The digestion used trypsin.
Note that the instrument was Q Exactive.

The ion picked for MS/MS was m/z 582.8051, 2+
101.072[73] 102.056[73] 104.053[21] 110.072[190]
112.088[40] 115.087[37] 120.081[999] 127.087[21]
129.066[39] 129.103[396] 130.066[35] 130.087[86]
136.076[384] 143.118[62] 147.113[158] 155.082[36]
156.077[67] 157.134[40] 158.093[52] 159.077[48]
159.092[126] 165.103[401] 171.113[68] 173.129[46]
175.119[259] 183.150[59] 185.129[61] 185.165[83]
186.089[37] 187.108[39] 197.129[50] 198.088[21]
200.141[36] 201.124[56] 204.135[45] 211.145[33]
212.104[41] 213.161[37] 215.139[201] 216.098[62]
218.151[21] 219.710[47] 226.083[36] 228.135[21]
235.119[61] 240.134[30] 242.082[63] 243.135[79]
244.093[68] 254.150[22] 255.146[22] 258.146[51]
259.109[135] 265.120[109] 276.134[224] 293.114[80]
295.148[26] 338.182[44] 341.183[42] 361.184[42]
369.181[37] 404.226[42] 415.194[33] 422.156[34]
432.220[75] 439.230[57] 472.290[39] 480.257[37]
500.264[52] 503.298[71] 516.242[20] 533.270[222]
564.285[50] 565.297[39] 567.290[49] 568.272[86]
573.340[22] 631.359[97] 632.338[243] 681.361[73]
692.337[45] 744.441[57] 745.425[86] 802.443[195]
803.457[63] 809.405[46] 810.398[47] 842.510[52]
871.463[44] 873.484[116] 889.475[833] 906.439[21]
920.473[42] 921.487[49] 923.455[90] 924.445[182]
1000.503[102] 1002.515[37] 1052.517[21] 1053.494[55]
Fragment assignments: {"y1": 175.119, "y3": 361.184, "y4": 432.220, "y7": 745.425, "y8": 802.443, "y9": 889.475, "b2": 276.134, "b5": 533.270, "b6": 632.338, "y1-NH3": 158.093, "y4-NH3": 415.194, "y9-H2O": 871.463, "y10-NH3": 1000.503, "y10-H2O 2+": 500.264, "b2-NH3": 259.109, "b5-NH3": 516.242, "internal-SGL-H2O": 240.134, "internal-SGL": 258.146, "Imm-Q": 101.072, "Imm-E": 102.056, "Imm-R-NH3": 112.088, "Imm-F": 120.081}
Hits:
#1 FQSGLVTAGER | 0.99
PTMs: none
Molecular formula: C50H81N15O17
Calculated mass: 1163.5935 Da
Share of listed intensity explained: 41%
Bond coverage: 8 of 10
Neutral mass: 1163.596 Da
Peptide ends: one end was not made by the enzyme
Residues the ladder does not order: F1-Q2, G9-E10